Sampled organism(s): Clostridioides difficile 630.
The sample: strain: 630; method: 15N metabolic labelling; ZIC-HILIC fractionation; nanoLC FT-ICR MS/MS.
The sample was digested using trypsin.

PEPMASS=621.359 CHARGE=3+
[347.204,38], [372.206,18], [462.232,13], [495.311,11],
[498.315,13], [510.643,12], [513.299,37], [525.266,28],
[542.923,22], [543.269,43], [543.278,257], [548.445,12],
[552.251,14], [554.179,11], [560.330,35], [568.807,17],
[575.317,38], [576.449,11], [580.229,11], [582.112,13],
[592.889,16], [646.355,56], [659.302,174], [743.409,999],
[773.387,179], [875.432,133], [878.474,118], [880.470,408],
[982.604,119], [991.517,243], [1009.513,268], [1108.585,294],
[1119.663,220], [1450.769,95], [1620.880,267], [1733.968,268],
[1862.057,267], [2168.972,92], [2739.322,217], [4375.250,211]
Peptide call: KIGITQLVEHPALDATR
ID confidence: 99%
Modifications: none
Chemical formula: C82H140N24O25
Theoretical neutral mass: 1861.0421 Da
Explained intensity: 69%
Bonds covered: 11 of 16
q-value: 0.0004
Protein's organism: Clostridioides difficile
Peak assignments: 743.41 [y7], 880.47 [y8], 1108.59 [y10], 1733.97 [y16], 1009.51 [y9], 1862.06 [precursor], 1620.88 [y15], 991.52 [y9-H2O], 1119.66 [b10], 982.60 [b9], 1450.77 [y13], 646.36 [y6], 575.32 [y5], 347.20 [y3], 560.33 [b10^2+], 372.21 [y7^2+], 462.23 [y4]